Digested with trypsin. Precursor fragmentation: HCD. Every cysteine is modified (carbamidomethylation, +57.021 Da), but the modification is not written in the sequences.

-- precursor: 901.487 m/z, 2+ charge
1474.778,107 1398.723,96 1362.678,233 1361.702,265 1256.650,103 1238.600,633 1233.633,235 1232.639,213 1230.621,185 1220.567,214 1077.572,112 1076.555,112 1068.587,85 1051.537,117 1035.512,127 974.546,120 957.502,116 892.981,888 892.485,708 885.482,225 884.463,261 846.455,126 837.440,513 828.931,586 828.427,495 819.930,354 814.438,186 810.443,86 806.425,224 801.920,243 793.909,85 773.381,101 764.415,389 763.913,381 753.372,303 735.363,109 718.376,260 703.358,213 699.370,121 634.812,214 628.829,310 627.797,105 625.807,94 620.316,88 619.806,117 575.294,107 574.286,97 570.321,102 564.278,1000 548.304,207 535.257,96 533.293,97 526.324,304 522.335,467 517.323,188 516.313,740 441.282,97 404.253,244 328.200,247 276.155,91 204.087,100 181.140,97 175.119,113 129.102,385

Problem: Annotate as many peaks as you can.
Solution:
276.155,y2 +EK
404.253,y3 +K
533.293,y4 +E
718.376,y6 +NA
846.455,y7 +K
974.546,y8 +K
1232.639,y10 +EE
1361.702,y11 +E
1474.778,y12 +I
801.920,y13²⁺ +Q
837.440,y14²⁺ +A
328.200,b3 +KAQ
441.282,b4 +I
570.321,b5 +E
699.370,b6 +E
1398.723,b12
763.913,b13²⁺ +K
828.427,b14²⁺ +E
129.102,y1-H2O
828.931,y14-NH3²⁺
819.930,b14-NH3²⁺
892.485,precursor-H2O²⁺
892.981,precursor-NH3²⁺
764.415,b13²⁺+i
1233.633,y10+i

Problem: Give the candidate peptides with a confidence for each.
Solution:
- KAQIEEEKKNAEKEK (confidence 99%)

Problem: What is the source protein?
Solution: N-alpha-acetyltransferase 15, NatA auxiliary subunit (NAA15, Q9BXJ9), residues 605 to 619.

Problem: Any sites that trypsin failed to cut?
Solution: n = 4; after K1, K8, K9 and K13.

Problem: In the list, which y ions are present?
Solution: y2, y3, y4, y6, y7, y8, y10, y11, y12, y13 and y14.

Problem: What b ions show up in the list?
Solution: b3, b4, b5, b6, b12, b13 and b14.